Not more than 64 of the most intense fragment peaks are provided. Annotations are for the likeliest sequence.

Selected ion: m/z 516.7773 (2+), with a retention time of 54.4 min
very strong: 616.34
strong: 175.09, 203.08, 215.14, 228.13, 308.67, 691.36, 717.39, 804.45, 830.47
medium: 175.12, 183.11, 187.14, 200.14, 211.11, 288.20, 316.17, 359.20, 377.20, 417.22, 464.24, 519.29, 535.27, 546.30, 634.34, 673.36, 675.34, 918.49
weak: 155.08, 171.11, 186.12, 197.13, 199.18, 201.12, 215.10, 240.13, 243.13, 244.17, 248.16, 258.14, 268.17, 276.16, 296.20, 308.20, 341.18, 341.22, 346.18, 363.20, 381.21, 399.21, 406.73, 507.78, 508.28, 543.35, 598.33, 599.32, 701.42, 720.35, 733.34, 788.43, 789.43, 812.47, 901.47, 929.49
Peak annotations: 175.12: y1 +R | 363.20: y3 +ST | 519.29: y5 +GV | 616.34: y6 +P | 308.67: y6^2+ | 717.39: y7 +T | 359.20: y7^2+ | 830.47: y8 +L | 203.08: b2 +AM | 316.17: b3 +L | 417.22: b4 +T | 598.33: y6-H2O | 599.32: y6-NH3 | 812.47: y8-H2O | 406.73: y8-H2O^2+ | 399.21: b4-H2O | 175.09: a2 | 155.08: internal PG | 187.14: internal LT-CO | 197.13: internal LT-H2O | 215.14: internal LT | 341.18: internal PGVS | 346.18: internal MLT
Peptide call: AMLTPGVSTR, 0.99
Mods: none
Theoretical neutral mass: 1031.5434 Da
Precursor error: -3.2 ppm
Share of listed intensity explained: 54%
Backbone bonds with an ion: 6 of 9
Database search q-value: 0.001
Species: Aquifex aeolicus
Measured neutral mass: 1031.540 Da
Cleavage: one end was not made by the enzyme

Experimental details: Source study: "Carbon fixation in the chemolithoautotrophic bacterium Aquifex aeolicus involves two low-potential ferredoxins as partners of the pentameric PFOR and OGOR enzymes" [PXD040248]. The sample is from Aquifex aeolicus. Conditions of this sample: strain: VF5; material: cells; medium: SME mineral medium with thiosulfate under H2/CO2; time: late exponential phase; extract: total protein extract (5% SDS), S-Trap digestion. The proteins underwent trypsin digestion. Spectra were recorded on Q Exactive using HCD fragmentation.